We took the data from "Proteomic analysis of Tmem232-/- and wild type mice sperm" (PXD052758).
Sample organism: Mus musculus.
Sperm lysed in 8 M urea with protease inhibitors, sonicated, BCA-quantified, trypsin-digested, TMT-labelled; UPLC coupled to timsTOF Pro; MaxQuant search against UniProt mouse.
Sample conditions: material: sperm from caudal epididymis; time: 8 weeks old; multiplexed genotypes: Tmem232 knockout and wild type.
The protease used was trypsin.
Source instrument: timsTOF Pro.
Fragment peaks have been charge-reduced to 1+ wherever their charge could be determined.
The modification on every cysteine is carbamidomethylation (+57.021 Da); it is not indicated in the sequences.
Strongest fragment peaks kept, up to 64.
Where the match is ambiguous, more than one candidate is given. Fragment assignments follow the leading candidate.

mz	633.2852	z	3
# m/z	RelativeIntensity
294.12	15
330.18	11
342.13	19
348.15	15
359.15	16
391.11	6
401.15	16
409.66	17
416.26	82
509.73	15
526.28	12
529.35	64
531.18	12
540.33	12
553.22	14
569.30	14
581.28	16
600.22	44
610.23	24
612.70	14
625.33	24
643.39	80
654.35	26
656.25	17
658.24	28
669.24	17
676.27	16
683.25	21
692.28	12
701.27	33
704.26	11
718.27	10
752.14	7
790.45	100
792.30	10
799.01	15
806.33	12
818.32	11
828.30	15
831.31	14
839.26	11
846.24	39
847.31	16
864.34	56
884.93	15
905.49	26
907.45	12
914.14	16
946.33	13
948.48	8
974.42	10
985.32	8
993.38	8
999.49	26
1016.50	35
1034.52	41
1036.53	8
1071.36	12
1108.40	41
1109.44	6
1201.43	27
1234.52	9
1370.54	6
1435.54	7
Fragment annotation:
- 416.26: y3
- 529.35: y4
- 643.39: y5
- 790.45: y6
- 905.49: y7
- 1034.52: y8
- 600.22: b6
- 701.27: b7
- 864.34: b8
- 993.38: b9
- 1108.40: b10
- 1016.50: y8-H2O
- 294.12: b3-H2O
- 683.25: b7-H2O
- 342.13: b7-H2O 2+
Possible identities:
1) SSHCGATYEDFNIQLR (prob. 99%)
Chemical formula: C80H120N24O28S | Calculated mass: 1896.8425 Da | Error: -4.6 ppm | Termini: one end was not made by the enzyme | Residues whose order the peaks leave open: S1-A6, Q14-R16